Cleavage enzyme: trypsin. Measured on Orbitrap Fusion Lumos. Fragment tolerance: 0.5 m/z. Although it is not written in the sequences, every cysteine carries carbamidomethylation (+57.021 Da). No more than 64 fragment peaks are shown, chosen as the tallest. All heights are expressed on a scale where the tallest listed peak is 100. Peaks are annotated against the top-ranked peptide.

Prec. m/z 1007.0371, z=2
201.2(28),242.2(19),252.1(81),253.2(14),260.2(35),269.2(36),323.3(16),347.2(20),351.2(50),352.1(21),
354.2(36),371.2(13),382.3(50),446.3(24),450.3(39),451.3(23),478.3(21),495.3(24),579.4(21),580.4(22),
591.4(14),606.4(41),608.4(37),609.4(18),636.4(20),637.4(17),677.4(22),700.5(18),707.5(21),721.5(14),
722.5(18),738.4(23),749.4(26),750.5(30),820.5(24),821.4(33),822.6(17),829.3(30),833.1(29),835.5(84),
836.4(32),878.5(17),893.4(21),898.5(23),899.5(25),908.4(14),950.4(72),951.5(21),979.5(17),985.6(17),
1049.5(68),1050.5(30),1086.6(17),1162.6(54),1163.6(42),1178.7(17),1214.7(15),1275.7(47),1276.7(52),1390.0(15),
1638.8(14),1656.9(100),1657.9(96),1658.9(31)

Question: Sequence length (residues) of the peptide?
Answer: 19 residues.

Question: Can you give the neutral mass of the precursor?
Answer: 2012.060 Da, where the mass equals 2 times (m/z − 1.00728).

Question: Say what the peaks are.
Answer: y2 = 260.2, y4 = 446.3, y5 = 606.4, y6 = 677.4, y8 = 835.5, y9 = 950.4, y10 = 1049.5, y11 = 1162.6, y12 = 1275.7, y16 = 1656.9, b7 = 738.4, b11 = 1178.7, y2-18 = 242.2, y3-18 = 371.2, y16-18 = 1638.8, b6-17 = 608.4, b7-17 = 721.5, a2 = 201.2, b6-17 M+1 = 609.4, y8 M+1 = 836.4, y9 M+1 = 951.5, y10 M+1 = 1050.5, y11 M+1 = 1163.6, y16 M+1 = 1657.9

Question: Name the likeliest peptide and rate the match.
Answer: DLKPGNILLVDGTACGEIK
Match confidence: 99%

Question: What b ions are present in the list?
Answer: b7 and b11.

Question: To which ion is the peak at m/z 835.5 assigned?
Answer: m/z 835.5 is identified as y8, representing the last 8 residues (GTACGEIK), charge 1+.